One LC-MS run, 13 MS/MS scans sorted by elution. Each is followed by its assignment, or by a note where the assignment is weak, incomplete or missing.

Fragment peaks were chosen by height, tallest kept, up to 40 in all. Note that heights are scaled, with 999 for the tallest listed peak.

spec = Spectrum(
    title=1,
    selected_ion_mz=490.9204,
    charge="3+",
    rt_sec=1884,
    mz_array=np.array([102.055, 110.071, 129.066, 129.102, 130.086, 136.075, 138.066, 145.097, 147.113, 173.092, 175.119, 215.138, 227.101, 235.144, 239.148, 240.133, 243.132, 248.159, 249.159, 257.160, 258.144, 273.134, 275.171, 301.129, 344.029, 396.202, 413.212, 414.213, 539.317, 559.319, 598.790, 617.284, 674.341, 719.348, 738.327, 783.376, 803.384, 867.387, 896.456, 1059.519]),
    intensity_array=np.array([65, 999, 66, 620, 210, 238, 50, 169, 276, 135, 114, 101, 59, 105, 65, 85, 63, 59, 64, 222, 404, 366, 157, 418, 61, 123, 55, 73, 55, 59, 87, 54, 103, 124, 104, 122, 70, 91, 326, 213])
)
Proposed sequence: HYLGNRPVGSDQK
Confidence in the match: 0.90
Close rivals: none
Annotation: 147.113 (y1), 275.171 (y2), 301.129 (b2), 414.213 (b3), 598.790 (b11++), 129.102 (y1-H2O), 130.086 (y1-NH3), 257.160 (y2-H2O), 258.144 (y2-NH3), 396.202 (b3-H2O), 273.134 (a2), 110.071 (imm H), 136.075 (imm Y)

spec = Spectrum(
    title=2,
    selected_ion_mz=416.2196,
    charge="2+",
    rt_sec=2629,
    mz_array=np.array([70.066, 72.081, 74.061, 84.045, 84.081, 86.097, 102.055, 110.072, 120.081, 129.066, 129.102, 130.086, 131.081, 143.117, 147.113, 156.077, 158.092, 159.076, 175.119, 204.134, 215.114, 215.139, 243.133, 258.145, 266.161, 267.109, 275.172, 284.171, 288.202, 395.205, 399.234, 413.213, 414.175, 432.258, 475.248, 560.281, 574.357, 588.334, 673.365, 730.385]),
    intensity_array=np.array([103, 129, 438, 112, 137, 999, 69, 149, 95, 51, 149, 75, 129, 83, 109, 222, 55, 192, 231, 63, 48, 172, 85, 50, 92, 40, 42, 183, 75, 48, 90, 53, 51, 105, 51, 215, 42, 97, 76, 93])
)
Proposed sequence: TGLFEHK
Confidence in the match: 0.99
Close rivals: none
Annotation: 147.113 (y1), 284.171 (y2), 413.213 (y3), 560.281 (y4), 673.365 (y5), 730.385 (y6), 159.076 (b2), 129.102 (y1-H2O), 130.086 (y1-NH3), 266.161 (y2-H2O), 395.205 (y3-H2O), 74.061 (a1), 131.081 (a2), 267.109 (int(EH)), 414.175 (int(FEH)), 84.045 (imm E-H2O), 84.081 (imm K-NH3), 86.097 (imm L/I), 102.055 (imm E), 110.072 (imm H), 120.081 (imm F)

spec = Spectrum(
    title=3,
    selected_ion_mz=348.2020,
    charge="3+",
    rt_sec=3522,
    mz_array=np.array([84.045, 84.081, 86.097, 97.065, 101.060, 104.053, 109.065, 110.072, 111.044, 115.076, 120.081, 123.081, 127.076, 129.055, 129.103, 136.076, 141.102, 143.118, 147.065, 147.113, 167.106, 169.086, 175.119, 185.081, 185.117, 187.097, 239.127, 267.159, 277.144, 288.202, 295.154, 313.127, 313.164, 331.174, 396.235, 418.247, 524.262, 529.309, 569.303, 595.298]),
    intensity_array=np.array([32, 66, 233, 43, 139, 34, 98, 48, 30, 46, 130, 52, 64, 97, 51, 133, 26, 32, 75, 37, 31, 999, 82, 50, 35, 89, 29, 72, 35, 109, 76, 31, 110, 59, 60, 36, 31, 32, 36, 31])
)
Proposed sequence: SLPGSALELR
Confidence in the match: 0.60
Close rivals: none
Annotation: 175.119 (y1), 288.202 (y2), 84.045 (imm E-H2O), 86.097 (imm L/I)

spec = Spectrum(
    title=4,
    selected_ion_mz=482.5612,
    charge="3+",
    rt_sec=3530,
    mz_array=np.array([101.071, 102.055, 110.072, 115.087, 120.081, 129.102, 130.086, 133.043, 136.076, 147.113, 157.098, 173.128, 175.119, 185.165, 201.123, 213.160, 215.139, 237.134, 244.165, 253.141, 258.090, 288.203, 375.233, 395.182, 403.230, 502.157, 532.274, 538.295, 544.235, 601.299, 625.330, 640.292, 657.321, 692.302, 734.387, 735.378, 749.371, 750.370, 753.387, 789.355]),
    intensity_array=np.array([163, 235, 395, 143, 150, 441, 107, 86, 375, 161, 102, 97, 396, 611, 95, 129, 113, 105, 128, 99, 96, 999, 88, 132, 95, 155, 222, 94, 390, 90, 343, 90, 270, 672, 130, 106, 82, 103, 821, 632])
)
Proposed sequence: DEKGNLPC[Carbamidomethyl]EDLR
Confidence in the match: 0.99
Close rivals: none
Annotation: 175.119 (y1), 288.203 (y2), 403.230 (y3), 532.274 (y4), 692.302 (y5), 789.355 (y6), 395.182 (y6++), 601.299 (y10++), 544.235 (b5), 657.321 (b6), 640.292 (b6-NH3), 258.090 (int(PC[Carbamidomethyl])), 502.157 (int(PC[Carbamidomethyl]ED)), 102.055 (imm E), 133.043 (imm C(cam))

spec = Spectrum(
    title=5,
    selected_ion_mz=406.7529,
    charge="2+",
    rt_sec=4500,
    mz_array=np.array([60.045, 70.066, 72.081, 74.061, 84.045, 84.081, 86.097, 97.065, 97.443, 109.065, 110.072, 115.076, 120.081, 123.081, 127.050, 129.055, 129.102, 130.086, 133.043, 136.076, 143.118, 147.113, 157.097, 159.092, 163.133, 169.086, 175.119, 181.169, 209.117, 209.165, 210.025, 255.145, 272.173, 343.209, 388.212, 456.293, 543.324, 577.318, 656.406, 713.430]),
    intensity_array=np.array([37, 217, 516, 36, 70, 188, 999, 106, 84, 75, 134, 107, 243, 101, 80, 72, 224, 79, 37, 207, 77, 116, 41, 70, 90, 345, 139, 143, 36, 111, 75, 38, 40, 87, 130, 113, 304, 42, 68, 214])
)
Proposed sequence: VGLSLAPR
Confidence in the match: 0.99
Close rivals: none
Annotation: 175.119 (y1), 272.173 (y2), 343.209 (y3), 456.293 (y4), 543.324 (y5), 656.406 (y6), 713.430 (y7), 157.097 (b2), 255.145 (y2-NH3), 129.102 (a2), 60.045 (imm S), 70.066 (imm P), 72.081 (imm V), 86.097 (imm L/I)

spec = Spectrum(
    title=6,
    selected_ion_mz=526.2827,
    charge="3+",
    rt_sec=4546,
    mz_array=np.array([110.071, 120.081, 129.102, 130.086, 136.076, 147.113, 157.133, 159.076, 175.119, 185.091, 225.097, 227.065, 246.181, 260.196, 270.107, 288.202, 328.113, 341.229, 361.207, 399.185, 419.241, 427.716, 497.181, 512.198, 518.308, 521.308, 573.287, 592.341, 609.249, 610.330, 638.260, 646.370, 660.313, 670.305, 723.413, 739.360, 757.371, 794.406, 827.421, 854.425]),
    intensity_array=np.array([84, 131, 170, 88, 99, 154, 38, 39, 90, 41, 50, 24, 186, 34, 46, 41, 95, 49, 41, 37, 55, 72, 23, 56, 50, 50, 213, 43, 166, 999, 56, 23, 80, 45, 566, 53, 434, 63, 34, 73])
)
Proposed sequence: ALRPGDLPPSPDDVK
Confidence in the match: 0.99
Close rivals: none
Annotation: 147.113 (y1), 246.181 (y2), 361.207 (y3), 573.287 (y5), 660.313 (y6), 757.371 (y7), 854.425 (y8), 427.716 (y8++), 341.229 (b3), 610.330 (b6), 723.413 (b7), 129.102 (y1-H2O), 130.086 (y1-NH3), 739.360 (y7-H2O), 157.133 (a2), 185.091 (int(PS)), 270.107 (int(PGD)), 328.113 (int(PDD)), 512.198 (int(PSPDD)), 609.249 (int(PPSPDD))

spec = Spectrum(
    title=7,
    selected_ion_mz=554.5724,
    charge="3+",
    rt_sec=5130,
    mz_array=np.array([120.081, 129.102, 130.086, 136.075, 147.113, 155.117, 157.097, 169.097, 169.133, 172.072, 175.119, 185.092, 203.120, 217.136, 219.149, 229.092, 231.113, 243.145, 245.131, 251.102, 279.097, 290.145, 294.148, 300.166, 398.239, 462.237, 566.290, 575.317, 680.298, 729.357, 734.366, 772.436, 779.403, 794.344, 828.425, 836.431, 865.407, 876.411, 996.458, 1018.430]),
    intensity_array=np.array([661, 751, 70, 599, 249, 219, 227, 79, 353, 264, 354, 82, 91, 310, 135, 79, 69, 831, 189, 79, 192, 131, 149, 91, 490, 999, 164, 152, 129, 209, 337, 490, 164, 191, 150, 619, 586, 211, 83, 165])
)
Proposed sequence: M[Oxidation]TTFFSHNFNEDR
Confidence in the match: 0.90
Close rivals: none
Annotation: 175.119 (y1), 290.145 (y2), 680.298 (y5), 794.344 (y6), 1018.430 (y8), 185.092 (b2-CH4SO), 120.081 (imm F)

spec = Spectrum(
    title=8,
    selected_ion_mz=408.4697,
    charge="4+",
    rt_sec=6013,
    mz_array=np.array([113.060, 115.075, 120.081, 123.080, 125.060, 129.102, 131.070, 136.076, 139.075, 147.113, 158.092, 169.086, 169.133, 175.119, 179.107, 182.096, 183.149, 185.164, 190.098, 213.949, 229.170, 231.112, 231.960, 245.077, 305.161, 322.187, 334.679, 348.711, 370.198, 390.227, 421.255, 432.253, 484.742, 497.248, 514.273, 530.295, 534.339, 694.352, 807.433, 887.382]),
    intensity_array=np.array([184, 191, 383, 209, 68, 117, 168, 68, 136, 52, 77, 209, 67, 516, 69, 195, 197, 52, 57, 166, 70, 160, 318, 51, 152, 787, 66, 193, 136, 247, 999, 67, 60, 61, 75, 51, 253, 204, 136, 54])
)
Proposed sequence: RKDNPIEDELVFR
Confidence in the match: 0.99
Close rivals: none
Annotation: 175.119 (y1), 322.187 (y2), 421.255 (y3), 534.339 (y4), 514.273 (b4), 484.742 (b8++), 158.092 (y1-NH3), 305.161 (y2-NH3), 497.248 (b4-NH3), 245.077 (int(ED)), 120.081 (imm F)

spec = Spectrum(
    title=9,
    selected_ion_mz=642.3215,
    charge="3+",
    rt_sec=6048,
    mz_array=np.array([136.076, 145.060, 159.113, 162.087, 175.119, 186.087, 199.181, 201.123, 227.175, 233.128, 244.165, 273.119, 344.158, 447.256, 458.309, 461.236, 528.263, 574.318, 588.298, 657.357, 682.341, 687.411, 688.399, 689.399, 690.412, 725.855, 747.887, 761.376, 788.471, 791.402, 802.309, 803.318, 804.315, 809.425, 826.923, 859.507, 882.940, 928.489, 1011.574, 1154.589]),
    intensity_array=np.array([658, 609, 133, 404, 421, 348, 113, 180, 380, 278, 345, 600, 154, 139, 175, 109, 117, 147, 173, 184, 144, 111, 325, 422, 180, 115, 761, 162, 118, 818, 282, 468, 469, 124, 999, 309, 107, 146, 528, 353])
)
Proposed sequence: SGQASPSRPESPRPPFDL
Confidence in the match: 0.90
Close rivals: none
Annotation: 588.298 (y5), 928.489 (y8), 1154.589 (y10), 747.887 (y13++), 791.402 (y14++), 826.923 (y15++), 145.060 (b2), 273.119 (b3), 344.158 (b4)

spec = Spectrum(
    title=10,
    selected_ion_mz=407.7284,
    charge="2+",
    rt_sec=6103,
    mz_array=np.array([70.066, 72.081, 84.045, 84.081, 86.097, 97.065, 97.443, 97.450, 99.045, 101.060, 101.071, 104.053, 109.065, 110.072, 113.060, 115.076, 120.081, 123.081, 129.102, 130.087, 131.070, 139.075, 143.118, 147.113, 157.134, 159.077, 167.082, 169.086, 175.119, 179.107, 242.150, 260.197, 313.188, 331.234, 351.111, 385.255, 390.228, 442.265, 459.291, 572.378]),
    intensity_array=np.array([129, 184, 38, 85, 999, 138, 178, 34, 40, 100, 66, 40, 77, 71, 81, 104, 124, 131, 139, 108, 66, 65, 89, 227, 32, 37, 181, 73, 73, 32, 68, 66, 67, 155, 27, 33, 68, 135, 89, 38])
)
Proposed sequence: [Gln->pyro-Glu]-QMLQALK
Confidence in the match: 0.99
Close rivals: none
Annotation: 147.113 (y1), 260.197 (y2), 331.234 (y3), 459.291 (y4), 572.378 (y5), 129.102 (y1-H2O), 130.087 (y1-NH3), 442.265 (y4-NH3), 84.045 (a1), 242.150 (int(LQ)), 313.188 (int(LQA)), 84.081 (imm K-NH3), 86.097 (imm L/I), 101.071 (imm Q), 104.053 (imm M)

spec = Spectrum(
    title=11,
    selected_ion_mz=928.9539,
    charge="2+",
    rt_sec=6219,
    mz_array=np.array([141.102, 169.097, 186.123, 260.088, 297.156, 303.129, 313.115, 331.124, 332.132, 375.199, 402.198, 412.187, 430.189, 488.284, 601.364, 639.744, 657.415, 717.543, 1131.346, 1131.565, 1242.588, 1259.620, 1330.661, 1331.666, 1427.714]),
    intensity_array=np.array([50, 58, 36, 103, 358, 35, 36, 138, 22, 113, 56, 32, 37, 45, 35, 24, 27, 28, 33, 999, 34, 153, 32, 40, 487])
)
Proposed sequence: VSDGAPAQPC[Carbamidomethyl]C[Carbamidomethyl]LLIAER
Confidence in the match: 0.90
Close rivals: none
Annotation: 375.199 (y3), 488.284 (y4), 601.364 (y5), 1131.565 (y9), 1259.620 (y10), 1330.661 (y11), 1427.714 (y12), 430.189 (b5), 1242.588 (y10-NH3), 169.097 (b2-H2O), 412.187 (b5-H2O), 402.198 (a5), 260.088 (int(SDG)), 297.156 (int(PAQ)), 331.124 (int(SDGA)), 1331.666 (y11 isotope)

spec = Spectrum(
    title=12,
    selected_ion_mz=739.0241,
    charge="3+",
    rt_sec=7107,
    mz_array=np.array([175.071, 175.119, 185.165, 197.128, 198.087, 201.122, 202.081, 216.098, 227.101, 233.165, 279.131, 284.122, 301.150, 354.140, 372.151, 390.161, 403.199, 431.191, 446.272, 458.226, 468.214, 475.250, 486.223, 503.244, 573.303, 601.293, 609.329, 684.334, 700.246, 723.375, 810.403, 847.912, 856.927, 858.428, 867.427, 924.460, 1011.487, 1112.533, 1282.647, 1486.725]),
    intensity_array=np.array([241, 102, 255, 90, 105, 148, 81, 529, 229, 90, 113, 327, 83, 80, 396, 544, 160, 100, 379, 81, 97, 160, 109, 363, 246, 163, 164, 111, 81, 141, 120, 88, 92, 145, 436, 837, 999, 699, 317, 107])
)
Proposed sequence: SSSQIPEGFGLTSGGSNYSLAR
Confidence in the match: 0.99
Close rivals: none
Annotation: 175.119 (y1), 446.272 (y4), 609.329 (y5), 723.375 (y6), 810.403 (y7), 867.427 (y8), 924.460 (y9), 1011.487 (y10), 1112.533 (y11), 1282.647 (y13), 1486.725 (y15), 856.927 (y17++), 175.071 (b2), 390.161 (b4), 503.244 (b5), 847.912 (y17-H2O++), 372.151 (b4-H2O), 486.223 (b5-NH3), 475.250 (a5), 198.087 (int(SQ-H2O)), 201.122 (int(SL)), 202.081 (int(SN)), 216.098 (int(SQ)), 227.101 (int(PE)), 284.122 (int(PEG)), 431.191 (int(PEGF)), 601.293 (int(PEGFGL))

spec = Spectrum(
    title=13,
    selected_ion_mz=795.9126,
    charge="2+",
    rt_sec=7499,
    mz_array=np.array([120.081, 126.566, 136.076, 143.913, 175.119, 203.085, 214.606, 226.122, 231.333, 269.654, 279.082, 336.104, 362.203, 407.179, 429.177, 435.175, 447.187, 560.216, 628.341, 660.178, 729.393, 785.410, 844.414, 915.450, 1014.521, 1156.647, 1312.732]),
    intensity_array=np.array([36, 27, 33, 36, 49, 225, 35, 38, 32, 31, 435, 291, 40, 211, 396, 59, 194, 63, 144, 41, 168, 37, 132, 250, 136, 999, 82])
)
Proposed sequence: M[Oxidation]MGVPLQC[Carbamidomethyl]SALLVR
Confidence in the match: 0.60
Close rivals: MM[Oxidation]GVPLQC[Carbamidomethyl]SALLVR (0.30)
The site of the modification is ambiguous.
Annotation (best match): 175.119 (y1), 1156.647 (y10), 1312.732 (y12), 279.082 (b2), 336.104 (b3), 435.175 (b4), 407.179 (a4)

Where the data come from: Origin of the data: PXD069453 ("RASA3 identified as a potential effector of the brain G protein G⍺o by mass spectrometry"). Sample origin: Mus musculus. Sample conditions: material: whole brain lysate immunoprecipitate; treatment: control IgG IP; extract: gel plug in-gel tryptic digest. Digestion enzyme: trypsin. The spectra come from Q Exactive Plus, and fragmentation was by HCD.